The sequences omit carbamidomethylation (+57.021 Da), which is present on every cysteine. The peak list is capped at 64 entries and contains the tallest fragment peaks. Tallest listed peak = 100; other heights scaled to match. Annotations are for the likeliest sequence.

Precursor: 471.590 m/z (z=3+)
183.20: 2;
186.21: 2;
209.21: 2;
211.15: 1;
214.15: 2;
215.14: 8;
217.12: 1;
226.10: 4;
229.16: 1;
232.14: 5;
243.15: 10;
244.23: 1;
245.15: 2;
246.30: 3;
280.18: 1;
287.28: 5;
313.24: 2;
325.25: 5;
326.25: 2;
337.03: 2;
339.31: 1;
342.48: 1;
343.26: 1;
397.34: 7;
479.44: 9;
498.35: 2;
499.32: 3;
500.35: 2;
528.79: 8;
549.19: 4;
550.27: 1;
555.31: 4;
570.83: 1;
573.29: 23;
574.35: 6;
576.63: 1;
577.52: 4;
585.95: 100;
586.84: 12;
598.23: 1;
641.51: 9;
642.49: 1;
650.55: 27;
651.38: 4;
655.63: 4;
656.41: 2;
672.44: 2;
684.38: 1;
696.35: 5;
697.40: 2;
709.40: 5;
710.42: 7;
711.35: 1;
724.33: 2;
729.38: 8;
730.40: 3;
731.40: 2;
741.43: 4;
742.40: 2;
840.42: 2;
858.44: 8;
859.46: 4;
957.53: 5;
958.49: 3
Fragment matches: {"573.29": "y5", "672.44": "y6 +V", "729.38": "y7 +G", "858.44": "y8 +E", "957.53": "y9 +V", "479.44": "y9²⁺", "528.79": "y10²⁺ +V", "585.95": "y11²⁺ +N", "650.55": "y12²⁺ +E", "243.15": "b2 +LE", "684.38": "b6", "741.43": "b7 +G", "641.51": "y12-H2O²⁺", "724.33": "b7-NH3", "215.14": "a2", "574.35": "y5 13C", "730.40": "y7 13C", "742.40": "b7 13C", "859.46": "y8 13C", "958.49": "y9 13C"}
Peptide: LENVVEGVFAHAK
Reliability: secure
Also possible: -
Calculated mass: 1411.7460 Da | Intensity explained: 66% | Bonds covered: 8 of 12 | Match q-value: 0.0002 | Protein match: Peptidase M3 (B9G79_03510, A0A1Z3ND55) | Position in protein: 361-373 | Organism: Bdellovibrio bacteriovorus | Observed mass: 1411.748 Da | Stretches of unproven order: F9-K13

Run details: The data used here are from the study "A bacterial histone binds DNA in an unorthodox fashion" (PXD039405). Sample details: organism: Bdellovibrio bacteriovorus; material: cells; extract: sucrose gradient top fraction (soluble cytosolic proteins); method: LTQ Orbitrap Velos, CID, 120 min stepped gradient. Enzyme used for proteolysis: trypsin. Fragmentation | CID. Low-resolution MS/MS; allow 0.5 m/z on fragment masses.